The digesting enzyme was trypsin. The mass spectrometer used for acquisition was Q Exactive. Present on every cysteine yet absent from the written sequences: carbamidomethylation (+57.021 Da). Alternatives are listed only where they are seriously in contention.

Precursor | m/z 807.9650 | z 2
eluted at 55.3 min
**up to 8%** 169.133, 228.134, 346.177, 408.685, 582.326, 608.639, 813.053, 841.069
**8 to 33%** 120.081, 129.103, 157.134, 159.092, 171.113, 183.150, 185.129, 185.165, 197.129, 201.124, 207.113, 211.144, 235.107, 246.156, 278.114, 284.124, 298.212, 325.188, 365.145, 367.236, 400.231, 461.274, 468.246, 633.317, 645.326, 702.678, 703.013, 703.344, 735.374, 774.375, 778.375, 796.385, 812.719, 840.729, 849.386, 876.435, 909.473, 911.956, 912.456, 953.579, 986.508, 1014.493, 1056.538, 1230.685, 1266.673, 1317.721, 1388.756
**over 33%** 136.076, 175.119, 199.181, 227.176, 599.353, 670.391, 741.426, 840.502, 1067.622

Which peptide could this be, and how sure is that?
- LLASYNLVAAPVLDR, firm

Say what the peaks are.
175.119 = y1 +R | 599.353 = y5 | 670.391 = y6 +A | 741.426 = y7 +A | 840.502 = y8 +V | 953.579 = y9 +L | 1067.622 = y10 +N | 1230.685 = y11 +Y | 1317.721 = y12 +S | 1388.756 = y13 +A | 227.176 = b2 +LL | 298.212 = b3 +A | 582.326 = y5-NH3 | 367.236 = b4-H2O | 645.326 = b6-NH3 | 199.181 = a2 | 157.134 = int LA-CO | 169.133 = int PV-CO | 171.113 = int VA | 185.129 = int LA | 197.129 = int PV | 228.134 = int NL | 278.114 = int YN | 365.145 = int SYN | 136.076 = immonium Y

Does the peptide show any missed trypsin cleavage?
Missed cleavages: none.

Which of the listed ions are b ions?
b2 and b3.

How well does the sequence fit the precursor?
We calculate m/z 807.9643, so the error is +0.8 ppm.

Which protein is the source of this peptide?
Magnesium (Mg2+) transporter (FRAAL6070, Q0RCY0), residues 361 to 375.